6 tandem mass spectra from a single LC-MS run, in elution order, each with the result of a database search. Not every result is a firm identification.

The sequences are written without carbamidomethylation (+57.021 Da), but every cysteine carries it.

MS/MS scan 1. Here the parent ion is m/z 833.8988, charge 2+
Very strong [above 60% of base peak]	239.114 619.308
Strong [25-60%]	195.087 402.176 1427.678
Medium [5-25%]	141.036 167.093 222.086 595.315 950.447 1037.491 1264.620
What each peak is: b2 = 239.114, b3 = 402.176, y4 = 595.315, y7 = 950.447, y8 = 1037.491, y10 = 1264.620, y11 = 1427.678
Shortlist:
* THYNLSPEEYREK selected as M+1 - 90%
Elemental formula: C73H108N20O25
Calculated mass: 1664.7794 Da

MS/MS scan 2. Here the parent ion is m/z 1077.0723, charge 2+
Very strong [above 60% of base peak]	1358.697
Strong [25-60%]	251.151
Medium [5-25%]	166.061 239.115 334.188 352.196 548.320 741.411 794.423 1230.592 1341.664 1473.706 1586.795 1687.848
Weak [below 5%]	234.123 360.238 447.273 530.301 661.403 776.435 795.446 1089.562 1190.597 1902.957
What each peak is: internal HT = 239.115, b2 = 251.151, b3-H2O = 334.188, b3 = 352.196, y3 = 360.238, b4-H2O = 447.273, b5-H2O = 548.320, b6-H2O = 661.403, y6 = 741.411, b7-H2O = 776.435, y9 = 1089.562, y10 = 1190.597, y12-NH3 = 1341.664, y12 = 1358.697, y13 = 1473.706, y14 = 1586.795, y15 = 1687.848
Shortlist:
* IHTLTIDPATGYQPFHGRK selected as M+1 - 99%
Elemental formula: C98H150N28O27
Calculated mass: 2151.1225 Da

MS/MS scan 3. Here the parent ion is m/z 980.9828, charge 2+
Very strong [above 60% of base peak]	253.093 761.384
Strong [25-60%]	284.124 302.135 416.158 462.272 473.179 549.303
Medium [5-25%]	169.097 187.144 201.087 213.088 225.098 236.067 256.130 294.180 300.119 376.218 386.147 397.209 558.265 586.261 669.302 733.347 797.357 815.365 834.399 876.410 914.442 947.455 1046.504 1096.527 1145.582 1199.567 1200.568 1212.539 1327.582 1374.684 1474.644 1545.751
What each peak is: internal PA = 169.097, internal DP = 213.088, a2 = 225.098, b2 = 253.093, internal SPA = 256.130, internal ADP = 284.124, y2 = 294.180, internal PDS = 300.119, b3 = 416.158, y4 = 462.272, b4 = 473.179, y5 = 549.303, a5 = 558.265, b5 = 586.261, b6-H2O = 669.302, y7 = 761.384, b7-H2O = 797.357, b7 = 815.365, y8 = 876.410, b8 = 914.442, y9 = 947.455, y10 = 1046.504, y11 = 1145.582, b11 = 1199.567, b11 M+1 = 1200.568, y13 = 1374.684
Shortlist:
* DHYGLTQVVADPDSPAFK selected as M+1 - 99%
Elemental formula: C88H130N22O29
Calculated mass: 1958.9374 Da

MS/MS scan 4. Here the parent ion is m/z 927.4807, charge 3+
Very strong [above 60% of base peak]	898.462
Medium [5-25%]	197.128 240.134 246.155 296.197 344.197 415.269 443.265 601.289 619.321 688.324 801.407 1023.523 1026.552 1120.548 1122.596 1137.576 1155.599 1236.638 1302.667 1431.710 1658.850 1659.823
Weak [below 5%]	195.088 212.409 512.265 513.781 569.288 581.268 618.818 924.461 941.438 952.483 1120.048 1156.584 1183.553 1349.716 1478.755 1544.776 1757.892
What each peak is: nothing assigned
Shortlist: no reliable match

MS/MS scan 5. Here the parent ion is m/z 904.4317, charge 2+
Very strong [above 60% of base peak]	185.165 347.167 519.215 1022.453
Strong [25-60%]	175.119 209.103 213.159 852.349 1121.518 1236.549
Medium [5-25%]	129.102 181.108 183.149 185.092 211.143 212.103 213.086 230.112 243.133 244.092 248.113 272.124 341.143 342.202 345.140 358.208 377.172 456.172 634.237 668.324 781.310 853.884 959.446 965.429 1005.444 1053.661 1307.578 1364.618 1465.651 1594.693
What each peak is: y1 = 175.119, a2 = 185.165, internal TGA-H2O = 212.103, b2 = 213.159, internal TGA = 230.112, internal LE = 243.133, internal GAD = 244.092, internal DVG = 272.124, b3 = 342.202, internal TGAD = 345.140, y3 = 347.167, y5 = 519.215, y6 = 634.237, b7-H2O = 668.324, y7 = 781.310, y8 = 852.349, y9 = 965.429, y10 = 1022.453, y11 = 1121.518, y12 = 1236.549, y13 = 1307.578, y15 = 1465.651, y16 = 1594.693
Shortlist:
* VLETGADVGLAFDGDGDR selected as M+1 - 99%
Elemental formula: C76H119N21O30
Calculated mass: 1805.8432 Da

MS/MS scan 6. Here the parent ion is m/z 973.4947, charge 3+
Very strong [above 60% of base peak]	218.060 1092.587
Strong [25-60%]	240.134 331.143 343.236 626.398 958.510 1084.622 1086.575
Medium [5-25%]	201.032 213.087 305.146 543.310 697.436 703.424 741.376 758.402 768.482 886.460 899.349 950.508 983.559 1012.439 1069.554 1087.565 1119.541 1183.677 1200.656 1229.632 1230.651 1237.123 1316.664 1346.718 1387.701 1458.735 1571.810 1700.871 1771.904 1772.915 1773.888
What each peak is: b2 = 218.060, b3 = 331.143, y5 = 703.424, y15 2+ = 886.460, y16 2+ = 950.508, y8 = 1092.587, y9 = 1229.632, y21 2+ = 1237.123, y10 = 1316.664, y11 = 1387.701, b13 = 1458.735, y13 = 1571.810, y14 = 1700.871, y15 = 1771.904, y15 M+1 = 1772.915
Shortlist:
* GCIISDEELKAEIAASHPYETWLKR selected as M+2 - 99%
Elemental formula: C129H202N34O41S
Calculated mass: 2915.4487 Da

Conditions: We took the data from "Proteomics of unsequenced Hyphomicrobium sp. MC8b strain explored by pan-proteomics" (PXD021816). The biological material was derived from Hyphomicrobium sp. MC8b. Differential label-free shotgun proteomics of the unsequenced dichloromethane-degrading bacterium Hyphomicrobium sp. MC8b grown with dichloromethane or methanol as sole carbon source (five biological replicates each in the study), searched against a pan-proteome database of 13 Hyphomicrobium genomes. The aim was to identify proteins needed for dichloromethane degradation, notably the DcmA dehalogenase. Sample conditions: strain: MC8b; material: cells; medium: mineral minimal medium; time: exponential phase; genome: PRJEB40967. Digestion enzyme: trypsin. The experiment used Q Exactive HF as its mass spectrometer.